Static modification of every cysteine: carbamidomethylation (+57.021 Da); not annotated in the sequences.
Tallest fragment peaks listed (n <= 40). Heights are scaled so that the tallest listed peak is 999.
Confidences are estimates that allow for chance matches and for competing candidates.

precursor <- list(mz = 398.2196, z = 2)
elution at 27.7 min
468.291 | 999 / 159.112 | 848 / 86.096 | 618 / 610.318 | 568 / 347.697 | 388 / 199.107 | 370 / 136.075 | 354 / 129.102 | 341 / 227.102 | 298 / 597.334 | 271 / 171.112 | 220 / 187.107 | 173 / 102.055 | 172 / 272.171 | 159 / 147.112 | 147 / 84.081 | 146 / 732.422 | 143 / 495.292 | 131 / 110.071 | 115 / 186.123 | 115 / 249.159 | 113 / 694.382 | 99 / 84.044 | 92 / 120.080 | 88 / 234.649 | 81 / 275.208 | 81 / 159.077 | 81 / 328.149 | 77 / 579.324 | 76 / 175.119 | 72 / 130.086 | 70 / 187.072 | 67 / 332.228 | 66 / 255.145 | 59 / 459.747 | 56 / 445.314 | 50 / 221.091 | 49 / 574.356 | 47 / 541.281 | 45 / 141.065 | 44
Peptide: TPEPVPR
Posterior probability: 0.99
PTMs: none; Calculated mass: 794.4287 Da; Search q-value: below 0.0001; Stretches of unproven order: P4-V5
Ions assigned:
84.04: imm E-H2O
102.06: imm E
171.11: a2
175.12: y1
199.11: b2
234.65: y4^2
255.15: y2-NH3
272.17: y2
328.15: b3
347.70: y6^2
468.29: y4
579.32: y5-H2O
597.33: y5
694.38: y6

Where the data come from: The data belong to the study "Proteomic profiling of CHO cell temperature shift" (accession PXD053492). Source organism: Cricetulus griseus. Recorded for this sample: strain: CHO-K1 (monoclonal antibody producing); material: cells; medium: SFM-II; treatment: temperature shift to 31 °C. Proteolysis: trypsin. The peptide ions were fragmented by HCD; the mass spectrometer was Orbitrap Eclipse.